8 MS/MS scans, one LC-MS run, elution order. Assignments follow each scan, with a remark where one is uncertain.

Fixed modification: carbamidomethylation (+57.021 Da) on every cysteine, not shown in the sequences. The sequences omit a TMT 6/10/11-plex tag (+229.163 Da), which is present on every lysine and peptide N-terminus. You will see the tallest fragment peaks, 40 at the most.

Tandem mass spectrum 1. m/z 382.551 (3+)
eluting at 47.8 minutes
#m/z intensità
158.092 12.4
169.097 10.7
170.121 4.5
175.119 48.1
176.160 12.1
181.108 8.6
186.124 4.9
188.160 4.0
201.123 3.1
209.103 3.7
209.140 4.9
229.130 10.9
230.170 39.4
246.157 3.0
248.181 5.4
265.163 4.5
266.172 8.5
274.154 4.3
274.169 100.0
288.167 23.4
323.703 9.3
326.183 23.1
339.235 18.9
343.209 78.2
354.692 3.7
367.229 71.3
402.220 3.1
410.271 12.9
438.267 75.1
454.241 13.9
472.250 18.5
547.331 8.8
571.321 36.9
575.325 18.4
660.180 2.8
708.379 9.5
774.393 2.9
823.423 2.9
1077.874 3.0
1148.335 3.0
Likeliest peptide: HAHVEPAR (prob. 0.99)
Assigned peaks: {"158.09": "y1-NH3+", "169.10": "internal PA", "175.12": "y1+", "181.11": "internal AH-CO", "209.10": "internal AH", "229.13": "y2-NH3+", "230.17": "whole tag", "246.16": "y2+", "288.17": "b3++", "326.18": "y3-NH3+", "339.24": "a1+", "343.21": "y3+", "354.69": "y6++", "367.23": "b1+", "402.22": "b5++", "410.27": "a2+", "438.27": "b2+", "454.24": "y4-H2O+", "472.25": "y4+", "547.33": "a3+", "571.32": "y5+", "575.33": "b3+", "708.38": "y6+"}

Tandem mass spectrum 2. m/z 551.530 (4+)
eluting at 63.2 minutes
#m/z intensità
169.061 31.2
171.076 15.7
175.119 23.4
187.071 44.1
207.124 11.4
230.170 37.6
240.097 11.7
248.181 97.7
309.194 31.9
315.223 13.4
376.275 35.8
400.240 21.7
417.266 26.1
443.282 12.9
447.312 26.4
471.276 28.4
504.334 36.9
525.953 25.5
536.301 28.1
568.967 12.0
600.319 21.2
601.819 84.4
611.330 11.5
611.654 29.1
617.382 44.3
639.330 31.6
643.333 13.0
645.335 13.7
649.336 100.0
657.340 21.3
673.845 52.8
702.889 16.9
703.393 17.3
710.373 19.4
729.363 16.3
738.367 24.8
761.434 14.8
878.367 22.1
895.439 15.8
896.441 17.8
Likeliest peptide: EGAP(ox)GAEGSP(ox)GRDGSP(ox)GAK (prob. 0.70)
Assigned peaks: {"169.06": "internal EG-H2O", "171.08": "internal P(ox)G", "187.07": "internal EG", "230.17": "whole tag", "309.19": "y4++", "376.28": "y1+", "447.31": "y2+", "504.33": "y3+", "600.32": "b4+", "601.82": "y10++", "617.38": "y4+", "639.33": "b5-H2O+", "645.34": "y11++", "657.34": "b5+", "673.85": "y12++", "710.37": "b6-H2O+", "729.36": "y13-H2O++", "738.37": "y13++", "761.43": "y6+"}

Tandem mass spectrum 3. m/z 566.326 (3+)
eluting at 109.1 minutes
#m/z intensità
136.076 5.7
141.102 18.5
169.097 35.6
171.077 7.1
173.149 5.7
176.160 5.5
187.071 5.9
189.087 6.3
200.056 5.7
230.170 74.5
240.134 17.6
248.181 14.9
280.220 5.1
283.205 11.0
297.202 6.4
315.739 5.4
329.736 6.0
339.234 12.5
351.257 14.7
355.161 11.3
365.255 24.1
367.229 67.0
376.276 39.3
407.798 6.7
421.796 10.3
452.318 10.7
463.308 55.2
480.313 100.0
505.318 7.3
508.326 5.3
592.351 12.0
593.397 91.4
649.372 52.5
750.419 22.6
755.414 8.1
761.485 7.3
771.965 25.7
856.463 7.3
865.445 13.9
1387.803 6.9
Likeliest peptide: HLIPAAN(deam)TGESK (prob. 0.99)
Assigned peaks: {"141.10": "internal PA-CO", "169.10": "internal PA", "187.07": "internal AN(deam)", "230.17": "whole tag", "240.13": "internal PAA", "297.20": "b3++", "339.23": "a1+", "355.16": "internal PAAN(deam)", "367.23": "b1+", "376.28": "y1+", "452.32": "a2+", "463.31": "y2+", "480.31": "b2+", "592.35": "y3+", "593.40": "b3+", "649.37": "y4+", "750.42": "y5+", "761.49": "b5+", "865.45": "y6+"}

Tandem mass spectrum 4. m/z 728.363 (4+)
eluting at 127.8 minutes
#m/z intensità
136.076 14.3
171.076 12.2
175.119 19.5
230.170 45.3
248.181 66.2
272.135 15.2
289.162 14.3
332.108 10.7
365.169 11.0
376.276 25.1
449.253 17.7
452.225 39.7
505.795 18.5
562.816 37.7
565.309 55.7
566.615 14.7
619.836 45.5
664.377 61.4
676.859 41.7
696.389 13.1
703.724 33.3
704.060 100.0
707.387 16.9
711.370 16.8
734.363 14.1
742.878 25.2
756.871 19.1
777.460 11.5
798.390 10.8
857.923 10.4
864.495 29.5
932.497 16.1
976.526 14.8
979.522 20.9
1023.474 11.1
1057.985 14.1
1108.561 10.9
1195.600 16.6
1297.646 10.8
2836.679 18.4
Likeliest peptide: ERPTPSLNNNCTTSEDSLVLYNR isolated at M+1 (prob. 0.99)
Assigned peaks: {"136.08": "imm Y", "175.12": "y1+", "230.17": "whole tag", "272.14": "y2-NH3+", "289.16": "y2+", "332.11": "internal SED", "449.25": "b6++", "452.23": "y3+", "505.80": "b7++", "562.82": "b8++", "565.31": "y4+", "619.84": "b9++", "664.38": "y5+", "676.86": "b10++", "696.39": "b4-NH3+", "756.87": "b11++", "777.46": "y6+", "798.39": "b12-H2O++", "857.92": "b13++", "864.50": "y7+", "979.52": "y8+", "1023.47": "b16++", "1057.99": "b17-H2O++", "1108.56": "y9+", "1195.60": "y10+"}

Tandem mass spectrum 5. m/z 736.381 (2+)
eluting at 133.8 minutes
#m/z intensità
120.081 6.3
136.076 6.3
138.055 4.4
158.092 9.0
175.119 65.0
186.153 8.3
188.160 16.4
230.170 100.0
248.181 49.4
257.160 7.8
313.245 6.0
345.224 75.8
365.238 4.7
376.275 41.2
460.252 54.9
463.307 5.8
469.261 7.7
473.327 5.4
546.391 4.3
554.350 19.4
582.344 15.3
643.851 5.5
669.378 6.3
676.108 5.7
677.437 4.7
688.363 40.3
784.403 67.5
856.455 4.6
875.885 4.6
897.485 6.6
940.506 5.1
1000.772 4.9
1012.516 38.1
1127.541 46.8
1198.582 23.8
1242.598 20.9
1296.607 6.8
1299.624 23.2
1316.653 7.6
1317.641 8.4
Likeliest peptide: E(-h2o)QISDIDDAVR (prob. 0.85)
Assigned peaks: {"158.09": "y1-NH3+", "175.12": "y1+", "230.17": "whole tag", "257.16": "y2-NH3+", "345.22": "y3+", "460.25": "y4+", "469.26": "b2+", "554.35": "a3+", "582.34": "b3+", "669.38": "b4+", "688.36": "y6+", "784.40": "b5+", "897.49": "b6+", "1012.52": "b7+", "1127.54": "b8+", "1198.58": "b9+"}

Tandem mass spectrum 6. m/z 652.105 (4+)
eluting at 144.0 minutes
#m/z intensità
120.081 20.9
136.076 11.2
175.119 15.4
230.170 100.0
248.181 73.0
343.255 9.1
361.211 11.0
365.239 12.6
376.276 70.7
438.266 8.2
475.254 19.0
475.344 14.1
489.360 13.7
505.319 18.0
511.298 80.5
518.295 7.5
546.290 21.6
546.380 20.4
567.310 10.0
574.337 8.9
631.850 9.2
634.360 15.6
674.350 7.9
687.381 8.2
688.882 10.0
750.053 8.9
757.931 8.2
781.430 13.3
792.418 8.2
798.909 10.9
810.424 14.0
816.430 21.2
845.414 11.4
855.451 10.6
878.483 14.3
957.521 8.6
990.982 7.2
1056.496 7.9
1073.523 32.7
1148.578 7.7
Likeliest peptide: MNAQGNLDLRDRLPFEEK isolated at M+1 (prob. 0.99)
Assigned peaks: {"120.08": "imm F", "230.17": "whole tag", "361.21": "b1+", "376.28": "y1+", "475.25": "b2+", "505.32": "y2+", "511.30": "y10+++", "518.30": "a3+", "546.29": "b3+", "574.34": "y7++", "631.85": "y8++", "634.36": "y3+", "674.35": "b4+", "757.93": "y10-NH3++", "781.43": "y4+", "798.91": "b12-NH3++", "845.41": "b6+", "855.45": "b13-NH3++", "878.48": "y5+", "957.52": "y14-NH3++", "1056.50": "b8-NH3+", "1073.52": "b8+"}

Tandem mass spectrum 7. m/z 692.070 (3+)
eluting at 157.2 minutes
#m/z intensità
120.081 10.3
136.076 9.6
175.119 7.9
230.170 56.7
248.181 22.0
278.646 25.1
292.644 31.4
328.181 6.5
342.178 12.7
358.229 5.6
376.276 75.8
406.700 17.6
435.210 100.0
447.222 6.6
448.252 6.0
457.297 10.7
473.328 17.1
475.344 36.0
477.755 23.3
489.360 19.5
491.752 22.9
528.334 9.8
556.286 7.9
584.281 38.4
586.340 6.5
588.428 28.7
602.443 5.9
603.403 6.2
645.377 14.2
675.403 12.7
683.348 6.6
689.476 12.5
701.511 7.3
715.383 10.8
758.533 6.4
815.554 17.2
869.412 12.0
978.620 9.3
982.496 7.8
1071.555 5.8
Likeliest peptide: CGHVEGLLYGGLLVK isolated at M+1 (prob. 0.99)
Assigned peaks: {"136.08": "imm Y", "230.17": "whole tag", "292.64": "b3++", "342.18": "b4++", "376.28": "y1+", "406.70": "b5++", "435.21": "b6++", "447.22": "b2+", "475.34": "y2+", "491.75": "b7++", "556.29": "a3+", "584.28": "b3+", "588.43": "y3+", "683.35": "b4+", "701.51": "y4+", "758.53": "y5+", "815.55": "y6+", "869.41": "b6+", "978.62": "y7+", "982.50": "b7+"}

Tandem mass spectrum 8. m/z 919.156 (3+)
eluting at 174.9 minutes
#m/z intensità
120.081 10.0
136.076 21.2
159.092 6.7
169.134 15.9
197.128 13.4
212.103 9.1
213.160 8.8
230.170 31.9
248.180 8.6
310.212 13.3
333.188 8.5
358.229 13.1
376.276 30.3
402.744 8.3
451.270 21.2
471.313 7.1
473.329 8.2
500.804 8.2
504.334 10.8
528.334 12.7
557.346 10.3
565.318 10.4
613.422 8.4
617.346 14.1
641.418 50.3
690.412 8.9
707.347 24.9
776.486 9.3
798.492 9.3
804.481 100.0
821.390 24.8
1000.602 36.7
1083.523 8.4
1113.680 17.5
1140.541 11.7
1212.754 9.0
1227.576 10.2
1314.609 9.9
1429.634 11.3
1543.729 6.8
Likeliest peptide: QIGLYPVLVIDSSGYVNPNYTGR isolated at M+1 (prob. 0.99)
Assigned peaks: {"136.08": "imm Y", "169.13": "internal PV-CO", "197.13": "internal PV", "212.10": "internal NP", "213.16": "internal VL", "230.17": "whole tag", "310.21": "internal PVL", "333.19": "y3+", "358.23": "b1+", "471.31": "b2+", "528.33": "b3+", "613.42": "a4+", "641.42": "b4+", "707.35": "y6+", "776.49": "a5+", "804.48": "b5+", "821.39": "y7+", "1000.60": "b7+", "1083.52": "y9+", "1113.68": "b8+", "1140.54": "y10+", "1212.75": "b9+", "1227.58": "y11+", "1314.61": "y12+", "1429.63": "y13+"}

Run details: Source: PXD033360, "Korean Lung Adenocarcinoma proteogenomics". The origin of the sample is Homo sapiens. Sample details: material: lung tissue; clinical group: never-smoker lung adenocarcinoma without EGFR or ALK alteration; extract: tryptic peptides, high-pH reversed-phase fraction, global proteome; fraction: 19. For digestion, trypsin was used. Instrument: Q Exactive (fragmentation by HCD).